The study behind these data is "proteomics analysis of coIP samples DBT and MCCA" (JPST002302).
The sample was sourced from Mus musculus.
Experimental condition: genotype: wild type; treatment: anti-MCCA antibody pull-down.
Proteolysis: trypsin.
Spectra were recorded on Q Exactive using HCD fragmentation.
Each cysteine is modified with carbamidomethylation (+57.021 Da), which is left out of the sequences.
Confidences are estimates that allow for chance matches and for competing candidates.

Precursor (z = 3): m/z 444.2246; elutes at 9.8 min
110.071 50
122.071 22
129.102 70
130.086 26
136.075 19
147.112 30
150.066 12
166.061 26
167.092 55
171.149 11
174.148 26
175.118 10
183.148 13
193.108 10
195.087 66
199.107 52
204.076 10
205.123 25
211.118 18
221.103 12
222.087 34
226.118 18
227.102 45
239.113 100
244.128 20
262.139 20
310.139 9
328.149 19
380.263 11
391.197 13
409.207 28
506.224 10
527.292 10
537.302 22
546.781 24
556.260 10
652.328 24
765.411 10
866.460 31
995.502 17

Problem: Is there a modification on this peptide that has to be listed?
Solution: Negative.

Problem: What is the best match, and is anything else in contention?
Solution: THPETLDKFDK
Reliability: 99%
Close rivals: -

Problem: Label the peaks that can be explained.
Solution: 110.071: imm. H | 129.102: y1-H2O | 130.086: y1-NH3 | 147.112: y1 | 199.107: internal-PE-CO | 211.118: a2 | 221.103: b2-H2O | 227.102: internal-PE | 239.113: b2 | 244.128: y2-H2O | 262.139: y2 | 310.139: internal-PET-H2O | 328.149: internal-PET | 391.197: y3-H2O | 409.207: y3 | 506.224: internal-DKFD | 537.302: y4 | 546.781: y9^2+ | 556.260: internal-PETLD | 652.328: y5 | 765.411: y6 | 866.460: y7 | 995.502: y8

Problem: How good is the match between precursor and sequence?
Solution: The error is -3.4 ppm relative to the theoretical m/z of 444.2261.